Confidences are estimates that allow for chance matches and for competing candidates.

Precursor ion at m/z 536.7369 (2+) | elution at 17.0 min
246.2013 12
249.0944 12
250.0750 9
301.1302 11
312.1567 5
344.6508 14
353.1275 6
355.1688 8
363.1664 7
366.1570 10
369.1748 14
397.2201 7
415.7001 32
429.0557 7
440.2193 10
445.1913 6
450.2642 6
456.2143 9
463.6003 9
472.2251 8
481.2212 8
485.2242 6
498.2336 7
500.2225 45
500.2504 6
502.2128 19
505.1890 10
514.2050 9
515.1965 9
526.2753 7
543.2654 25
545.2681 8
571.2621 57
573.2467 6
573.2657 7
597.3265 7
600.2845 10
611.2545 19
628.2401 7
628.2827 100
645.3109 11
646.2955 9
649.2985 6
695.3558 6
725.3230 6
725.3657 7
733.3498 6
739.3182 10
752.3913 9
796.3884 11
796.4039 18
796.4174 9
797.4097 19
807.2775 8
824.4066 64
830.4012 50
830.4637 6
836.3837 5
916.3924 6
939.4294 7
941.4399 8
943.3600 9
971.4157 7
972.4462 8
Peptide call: HYQAAGPVDD, secure
Mods: none
Formula: C46H65N13O17
Precursor error: -2.7 ppm
Matched intensity: 49%
Bond coverage: 7 of 9
Species: Caulobacter vibrioides
Observed mass: 1071.459 Da
Matched peaks:
301.1302  b2
312.1567  int PVD
363.1664  b7^2
369.1748  int GPVD
445.1913  y4
472.2251  a4
500.2225  b4
502.2128  y5
543.2654  a5
571.2621  b5
573.2467  y6
600.2845  a6
611.2545  b6-17
628.2827  b6
725.3230  b7
796.4039  a8
824.4066  b8
939.4294  b9

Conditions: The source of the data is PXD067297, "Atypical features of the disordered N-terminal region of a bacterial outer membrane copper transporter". Derived from Caulobacter vibrioides NA1000. Sample details: strain: NA1000; medium: PYE. Proteolytic enzyme: trypsin. The instrument used was timsTOF Pro.